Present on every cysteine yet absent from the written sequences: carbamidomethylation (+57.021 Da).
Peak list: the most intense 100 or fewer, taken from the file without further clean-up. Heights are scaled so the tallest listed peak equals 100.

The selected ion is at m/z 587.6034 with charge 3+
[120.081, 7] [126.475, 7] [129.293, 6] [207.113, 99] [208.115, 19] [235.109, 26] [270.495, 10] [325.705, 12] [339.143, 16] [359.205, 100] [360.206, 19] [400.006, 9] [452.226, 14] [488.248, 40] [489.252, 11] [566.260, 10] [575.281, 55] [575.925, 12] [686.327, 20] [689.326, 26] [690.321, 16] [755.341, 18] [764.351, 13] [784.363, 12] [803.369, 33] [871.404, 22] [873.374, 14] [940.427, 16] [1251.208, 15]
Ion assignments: 359.205 y3 +PSR, 488.248 y4 +E, 575.281 y5 +S, 689.326 y6 +N, 803.369 y7 +N, 235.109 b2 +SF, 686.327 b6, 871.404 b8 +NA, 873.374 y8-NH3, 755.341 y14-NH3 2+, 940.427 b9-H2O, 207.113 a2, 339.143 internal NSH, 452.226 internal NSHI, 120.081 imm(F), 208.115 a2 isotope, 360.206 y3 isotope, 489.252 y4 isotope
Matches:
  SFNSHINASNNSEPSR (99%)
Formula: C71H109N25O28 | Calculated monoisotopic mass: 1759.7874 Da | Error: +0.6 ppm | Intensity explained: 82% | Cleavages seen: 8 of 15 | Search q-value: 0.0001 | Protein's organism: Homo sapiens

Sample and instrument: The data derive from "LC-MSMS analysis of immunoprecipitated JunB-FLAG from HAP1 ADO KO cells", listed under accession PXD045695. Origin (species): Homo sapiens. Sample conditions: strain: HAP1; material: cells; genotype: ADO knockout, transfected with JUNB-FLAG plasmid; health: chronic myelogenous leukemia derived cell line; treatment: non-targeting control siRNA; dose: 25 nM siRNA; medium: IMDM; extract: JUNB-FLAG immunoprecipitation (Flag-Trap), Arg-C digest. The instrument was Orbitrap Eclipse, and the fragmentation method was HCD.